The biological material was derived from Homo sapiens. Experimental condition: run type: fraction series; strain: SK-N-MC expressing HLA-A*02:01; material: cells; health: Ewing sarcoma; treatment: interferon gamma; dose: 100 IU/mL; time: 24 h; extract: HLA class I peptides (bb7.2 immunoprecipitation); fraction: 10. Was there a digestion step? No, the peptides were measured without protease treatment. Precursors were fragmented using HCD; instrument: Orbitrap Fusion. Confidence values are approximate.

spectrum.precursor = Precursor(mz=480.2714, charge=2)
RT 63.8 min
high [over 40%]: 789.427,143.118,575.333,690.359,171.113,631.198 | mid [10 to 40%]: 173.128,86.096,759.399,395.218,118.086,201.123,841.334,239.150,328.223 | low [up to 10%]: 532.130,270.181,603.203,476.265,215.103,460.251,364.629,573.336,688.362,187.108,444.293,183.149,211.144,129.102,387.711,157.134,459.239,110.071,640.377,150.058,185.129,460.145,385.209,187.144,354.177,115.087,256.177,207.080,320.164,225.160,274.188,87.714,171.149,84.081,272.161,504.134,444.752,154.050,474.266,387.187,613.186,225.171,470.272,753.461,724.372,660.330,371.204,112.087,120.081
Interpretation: AVVDVRIGM
Reliability: confident, 99%
Modified residues: none
Explained intensity: 60%
Source protein: Nucleolin (NCL, P19338)
Precursor neutral mass: 958.528 Da
Residues whose order the peaks leave open: none
Annotated peaks: L/I immonium 86.10, R-NH3 immonium 112.09, a2 143.12, y1 150.06, b2 171.11, int VD-CO 187.11, y2 207.08, int VD 215.10, int VR 256.18, b3 270.18, y3 320.16, int DVR 371.20, b4 385.21, y7 2+ 395.22, y8 2+ 444.75, y4-NH3 459.24, int VDVR 470.27, y4 476.27, y5 575.33, b6 640.38, y6 690.36, b7 753.46, y7 789.43